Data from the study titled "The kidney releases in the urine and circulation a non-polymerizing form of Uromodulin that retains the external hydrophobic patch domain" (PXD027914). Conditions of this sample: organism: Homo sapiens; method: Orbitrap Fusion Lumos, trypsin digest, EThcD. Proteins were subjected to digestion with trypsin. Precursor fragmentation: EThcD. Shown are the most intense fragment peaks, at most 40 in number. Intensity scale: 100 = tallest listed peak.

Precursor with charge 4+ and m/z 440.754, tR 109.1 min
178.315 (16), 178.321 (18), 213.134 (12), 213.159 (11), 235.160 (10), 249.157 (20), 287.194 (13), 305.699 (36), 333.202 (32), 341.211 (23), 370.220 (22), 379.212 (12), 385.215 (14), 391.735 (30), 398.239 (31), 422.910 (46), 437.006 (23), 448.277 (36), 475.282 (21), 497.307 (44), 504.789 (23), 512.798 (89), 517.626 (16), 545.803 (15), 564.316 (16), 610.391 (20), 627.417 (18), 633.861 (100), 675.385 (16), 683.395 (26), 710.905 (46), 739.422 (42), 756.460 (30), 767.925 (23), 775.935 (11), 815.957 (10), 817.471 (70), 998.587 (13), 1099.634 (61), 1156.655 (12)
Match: IAVMAALNITHDLLHK - tentative, 60%; else another sequence or form - tentative, 40%
Explained peaks: [(545.803, "y_9 2+"), (815.957, "c_15 2+"), (998.587, "b_10")]